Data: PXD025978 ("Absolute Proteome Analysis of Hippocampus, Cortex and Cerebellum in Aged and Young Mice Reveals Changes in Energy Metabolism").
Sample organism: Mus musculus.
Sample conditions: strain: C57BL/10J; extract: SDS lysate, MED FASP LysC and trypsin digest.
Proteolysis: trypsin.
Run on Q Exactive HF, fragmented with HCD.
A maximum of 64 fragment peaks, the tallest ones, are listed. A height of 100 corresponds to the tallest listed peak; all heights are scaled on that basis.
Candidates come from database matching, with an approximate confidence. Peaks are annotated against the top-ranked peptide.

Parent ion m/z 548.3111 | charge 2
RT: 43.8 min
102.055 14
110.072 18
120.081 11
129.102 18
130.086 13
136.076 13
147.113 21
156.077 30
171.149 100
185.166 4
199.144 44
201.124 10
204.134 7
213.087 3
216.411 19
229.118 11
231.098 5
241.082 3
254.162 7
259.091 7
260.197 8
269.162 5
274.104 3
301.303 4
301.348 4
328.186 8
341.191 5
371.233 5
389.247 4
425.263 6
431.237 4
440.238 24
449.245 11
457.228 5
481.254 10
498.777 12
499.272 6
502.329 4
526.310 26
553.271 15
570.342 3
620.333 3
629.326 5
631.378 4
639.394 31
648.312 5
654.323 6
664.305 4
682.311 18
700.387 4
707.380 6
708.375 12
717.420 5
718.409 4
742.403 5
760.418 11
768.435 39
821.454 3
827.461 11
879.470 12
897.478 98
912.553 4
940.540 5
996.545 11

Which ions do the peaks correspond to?
156.08 = y_1, 269.16 = y_2, 425.26 = y_3, 526.31 = y_4, 639.39 = y_5, 768.44 = y_6, 897.48 = y_7, 449.25 = y_7²⁺, 996.55 = y_8, 498.78 = y_8²⁺, 199.14 = b_2, 328.19 = b_3, 457.23 = b_4, 827.46 = b_7, 940.54 = b_8, 879.47 = y_7-H2O, 440.24 = y_7-H2O²⁺, 171.15 = a_2, 912.55 = a_8, 201.12 = internal VE-CO, 229.12 = internal VE, 231.10 = internal EE-CO, 241.08 = internal EE-H2O, 259.09 = internal EE, 102.06 = Imm-E, 110.07 = Imm-H

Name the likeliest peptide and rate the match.
VVEELTRIH, probability 0.99

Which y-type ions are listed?
y1, y2, y3, y4, y5, y6, y7 and y8.

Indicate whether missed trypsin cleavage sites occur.
Count: 1. Location: after R7.

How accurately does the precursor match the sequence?
Theoretical m/z = 548.3115, thus error = -0.7 ppm.